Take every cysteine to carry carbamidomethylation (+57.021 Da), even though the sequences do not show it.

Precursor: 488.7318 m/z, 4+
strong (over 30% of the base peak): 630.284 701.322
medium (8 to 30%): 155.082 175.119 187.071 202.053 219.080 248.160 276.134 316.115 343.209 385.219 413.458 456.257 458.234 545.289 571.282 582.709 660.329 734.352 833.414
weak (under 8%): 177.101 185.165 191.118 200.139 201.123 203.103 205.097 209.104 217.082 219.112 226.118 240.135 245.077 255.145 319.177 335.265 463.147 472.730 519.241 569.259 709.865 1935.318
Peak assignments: 248.160 y2; 385.219 y3; 456.257 y4; 571.282 y5; 734.352 y6; 833.414 y7; 545.289 y9++; 660.329 y11++; 709.865 y12++; 219.080 b2; 472.730 y8-NH3++; 155.082 b2-CH4SO; 226.118 b3-CH4SO; 569.259 b6-CH4SO; 316.115 internal-ADE; 463.147 internal-M(ox)ADE
Sequence: AM(ox)ADEVTEKQVYDAHTK
Chance of being right: 99%
Modifications: oxidation on M2 | Calculated monoisotopic mass: 1950.8993 Da | Precursor error: -0.6 ppm | Share of listed intensity explained: 35% | Cleavages seen: 10 of 16 | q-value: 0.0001 | Neutral mass: 1950.898 Da

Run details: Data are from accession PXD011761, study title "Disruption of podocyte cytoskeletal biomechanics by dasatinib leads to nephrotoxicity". The sample under study is from Mus musculus. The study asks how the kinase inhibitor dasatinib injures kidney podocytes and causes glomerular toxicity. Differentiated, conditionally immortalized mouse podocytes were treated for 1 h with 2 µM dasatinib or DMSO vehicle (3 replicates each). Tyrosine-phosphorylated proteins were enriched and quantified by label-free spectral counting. Recorded for this sample: strain: conditionally immortalized mouse podocyte line; material: differentiated podocytes (cultured cells); treatment: dasatinib; dose: 2 µM; time: 1 h treatment; extract: phosphotyrosine immunoprecipitation, in-gel trypsin digest. The peptides come from proteins digested with trypsin. The experiment used Q Exactive as its mass spectrometer.